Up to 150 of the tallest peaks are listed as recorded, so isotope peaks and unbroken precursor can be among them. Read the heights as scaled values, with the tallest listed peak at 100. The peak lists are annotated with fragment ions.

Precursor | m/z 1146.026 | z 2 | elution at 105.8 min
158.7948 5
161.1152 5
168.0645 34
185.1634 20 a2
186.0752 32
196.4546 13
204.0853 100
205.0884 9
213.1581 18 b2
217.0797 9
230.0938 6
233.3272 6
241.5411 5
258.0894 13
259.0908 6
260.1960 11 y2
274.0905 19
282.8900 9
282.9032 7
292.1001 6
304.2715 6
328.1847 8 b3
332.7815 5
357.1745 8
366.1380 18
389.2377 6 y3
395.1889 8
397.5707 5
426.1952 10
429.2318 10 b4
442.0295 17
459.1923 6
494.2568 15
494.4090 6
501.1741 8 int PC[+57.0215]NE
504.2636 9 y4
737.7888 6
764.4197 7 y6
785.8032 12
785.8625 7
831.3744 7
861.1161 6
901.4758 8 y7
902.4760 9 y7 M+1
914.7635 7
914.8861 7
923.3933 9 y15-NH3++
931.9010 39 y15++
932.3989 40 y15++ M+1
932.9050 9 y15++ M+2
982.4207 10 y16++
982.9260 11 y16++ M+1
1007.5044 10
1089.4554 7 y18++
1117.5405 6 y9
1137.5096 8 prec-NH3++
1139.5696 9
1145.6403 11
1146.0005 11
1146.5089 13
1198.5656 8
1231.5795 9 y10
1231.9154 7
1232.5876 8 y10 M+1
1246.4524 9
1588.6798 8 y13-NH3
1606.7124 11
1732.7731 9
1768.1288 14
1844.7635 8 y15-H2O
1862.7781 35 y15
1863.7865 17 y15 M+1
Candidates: {"IVDTPC[+57.0215]NEMNTDHFLDEIK": "90%"}
PTMs: carbamidomethylation on C6
Bonds covered: 11 of 18
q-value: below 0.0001
Protein's organism: Sparus aurata
Neutral mass: 2290.037 Da

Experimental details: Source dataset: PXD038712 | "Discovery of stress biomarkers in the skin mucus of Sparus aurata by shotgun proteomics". The sample comes from Sparus aurata. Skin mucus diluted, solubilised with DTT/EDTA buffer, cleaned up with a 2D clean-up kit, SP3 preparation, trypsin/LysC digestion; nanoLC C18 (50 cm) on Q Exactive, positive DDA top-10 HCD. Recorded for this sample: material: skin mucus; treatment: hypoxia. Peptides were produced with trypsin as the protease. Instrument = Q Exactive.